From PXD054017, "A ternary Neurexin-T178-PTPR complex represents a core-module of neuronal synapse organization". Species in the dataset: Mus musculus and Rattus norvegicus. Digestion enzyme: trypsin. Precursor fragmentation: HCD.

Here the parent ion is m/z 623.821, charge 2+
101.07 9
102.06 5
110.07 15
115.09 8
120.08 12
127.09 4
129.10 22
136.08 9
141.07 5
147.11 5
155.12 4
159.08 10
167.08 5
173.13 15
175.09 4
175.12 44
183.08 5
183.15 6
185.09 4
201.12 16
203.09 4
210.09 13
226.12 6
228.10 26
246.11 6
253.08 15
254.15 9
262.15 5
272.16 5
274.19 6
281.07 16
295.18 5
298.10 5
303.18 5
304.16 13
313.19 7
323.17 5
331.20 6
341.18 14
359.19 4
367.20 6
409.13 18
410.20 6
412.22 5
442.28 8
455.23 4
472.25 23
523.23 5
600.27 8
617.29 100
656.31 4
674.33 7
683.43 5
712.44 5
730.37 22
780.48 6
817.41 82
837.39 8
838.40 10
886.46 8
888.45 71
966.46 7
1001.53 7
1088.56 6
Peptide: GTSLASLPSEER
Probability correct: 99%
Matched intensity: 60%
Cleavages seen: 8 of 11
Neutral mass: 1245.627 Da
Order taken from the database: G1-T2, P8-E10
Fragment annotation: y5 (617.29) | y7 (817.41) | y8 (888.45) | y1 (175.12) | b3-H2O (228.10) | y6 (730.37) | int. SL (201.12) | int. SL-CO (173.13) | b4-H2O (341.18) | y2 (304.16) | b2 (159.08) | int. SLA-H2O (254.15) | y5-NH3 (600.27) | y9 (1001.53) | b3 (246.11) | a4 (331.20) | y10 (1088.56) | b5-H2O (412.22) | int. PS-H2O (167.08) | immonium E (102.06) | int. SLA (272.16) | b2-H2O (141.07) | int. PS (185.09) | b4 (359.19)